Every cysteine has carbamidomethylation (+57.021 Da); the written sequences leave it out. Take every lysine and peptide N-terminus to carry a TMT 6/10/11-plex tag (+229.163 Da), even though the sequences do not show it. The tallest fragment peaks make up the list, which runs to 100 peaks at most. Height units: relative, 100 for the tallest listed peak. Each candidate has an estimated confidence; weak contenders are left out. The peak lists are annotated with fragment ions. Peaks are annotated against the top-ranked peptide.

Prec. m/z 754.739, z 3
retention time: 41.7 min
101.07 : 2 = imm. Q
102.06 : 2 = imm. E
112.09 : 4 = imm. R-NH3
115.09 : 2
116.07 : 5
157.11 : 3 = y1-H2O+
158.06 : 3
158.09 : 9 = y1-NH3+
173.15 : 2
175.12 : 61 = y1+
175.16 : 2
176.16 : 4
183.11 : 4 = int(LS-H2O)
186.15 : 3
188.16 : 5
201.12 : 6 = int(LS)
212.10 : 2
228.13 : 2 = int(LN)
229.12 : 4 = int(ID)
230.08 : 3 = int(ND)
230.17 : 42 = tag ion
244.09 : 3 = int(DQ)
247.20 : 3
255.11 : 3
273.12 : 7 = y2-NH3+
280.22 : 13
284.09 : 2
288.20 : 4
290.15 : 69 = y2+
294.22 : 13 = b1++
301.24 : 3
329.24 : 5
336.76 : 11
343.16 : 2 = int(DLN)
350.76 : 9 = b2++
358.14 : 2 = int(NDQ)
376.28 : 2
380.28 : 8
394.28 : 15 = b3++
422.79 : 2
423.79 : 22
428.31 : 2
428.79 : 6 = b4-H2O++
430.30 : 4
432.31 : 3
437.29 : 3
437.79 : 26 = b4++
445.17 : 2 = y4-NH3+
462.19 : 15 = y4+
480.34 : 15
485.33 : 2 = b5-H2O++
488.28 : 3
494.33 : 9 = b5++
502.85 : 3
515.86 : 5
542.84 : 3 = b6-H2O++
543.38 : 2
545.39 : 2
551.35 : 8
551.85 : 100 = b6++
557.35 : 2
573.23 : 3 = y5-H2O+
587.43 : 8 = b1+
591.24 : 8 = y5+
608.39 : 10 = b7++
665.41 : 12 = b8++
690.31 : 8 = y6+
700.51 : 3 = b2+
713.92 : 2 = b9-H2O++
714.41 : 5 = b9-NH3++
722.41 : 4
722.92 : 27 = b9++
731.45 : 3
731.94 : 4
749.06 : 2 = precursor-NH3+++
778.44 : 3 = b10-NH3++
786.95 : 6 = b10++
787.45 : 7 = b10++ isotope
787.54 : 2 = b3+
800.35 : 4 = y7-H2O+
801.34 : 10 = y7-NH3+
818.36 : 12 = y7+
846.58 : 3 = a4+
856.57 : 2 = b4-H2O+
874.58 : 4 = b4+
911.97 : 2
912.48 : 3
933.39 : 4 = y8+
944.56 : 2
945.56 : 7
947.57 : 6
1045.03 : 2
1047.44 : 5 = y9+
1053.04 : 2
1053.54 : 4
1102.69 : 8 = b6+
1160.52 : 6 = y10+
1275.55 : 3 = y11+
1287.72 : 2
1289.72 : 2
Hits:
#1 KLSSIDLNDQVEGDDR [99%]
PTMs: only the fixed ones; Chemical formula: C89[13C]8H162N24[15N]2O35; Intensity explained: 75%; Cleavages seen: 14 of 15; Protein match: Obscurin (Obscn, A2AAJ9); Peptide ends: one end was not made by the enzyme; Order not fixed by the main ion series: G13-D14

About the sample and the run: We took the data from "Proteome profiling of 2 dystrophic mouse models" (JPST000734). The sample analysed here came from Mus musculus. Sample details: strain: C57BL/6 background; material: tibialis anterior muscle; health: mixed: healthy and Duchenne muscular dystrophy models; time: 16 weeks of age; multiplexed genotypes: wild type, mdx, mdx52 (3 mice each); fraction: IEF fraction 24. The peptides result from digestion with trypsin. The mass spectrometer used was Q Exactive, with HCD as the fragmentation method.